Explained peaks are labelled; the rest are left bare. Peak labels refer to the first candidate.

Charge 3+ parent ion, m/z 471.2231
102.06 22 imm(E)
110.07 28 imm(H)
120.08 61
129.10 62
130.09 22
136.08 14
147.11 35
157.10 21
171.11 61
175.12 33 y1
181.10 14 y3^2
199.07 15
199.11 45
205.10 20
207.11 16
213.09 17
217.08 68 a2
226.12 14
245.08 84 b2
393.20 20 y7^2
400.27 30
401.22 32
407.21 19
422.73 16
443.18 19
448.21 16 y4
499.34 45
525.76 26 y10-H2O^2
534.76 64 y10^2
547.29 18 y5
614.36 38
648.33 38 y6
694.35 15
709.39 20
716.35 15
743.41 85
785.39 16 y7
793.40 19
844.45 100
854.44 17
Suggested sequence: DEVPDAHTVSGER - 0.99
PTMs: none
Formula: C57H90N18O24
Theoretical neutral mass: 1410.6375 Da
Error: +7.0 ppm
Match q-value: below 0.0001
From protein: WD repeat-containing protein 90 (Wdr90, Q6ZPG2)
Protein positions: 380-392
Neutral mass: 1410.647 Da

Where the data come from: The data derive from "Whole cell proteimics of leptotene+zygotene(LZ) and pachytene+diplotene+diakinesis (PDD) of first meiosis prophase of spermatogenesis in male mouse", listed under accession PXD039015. The sample was sourced from Mus musculus. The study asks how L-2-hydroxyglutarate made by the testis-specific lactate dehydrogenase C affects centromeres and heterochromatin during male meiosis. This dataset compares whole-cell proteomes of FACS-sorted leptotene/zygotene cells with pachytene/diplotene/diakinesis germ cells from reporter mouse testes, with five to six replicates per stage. The proteins were cleaved with trypsin. Acquisition details: instrument Q Exactive Plus, fragmentation HCD.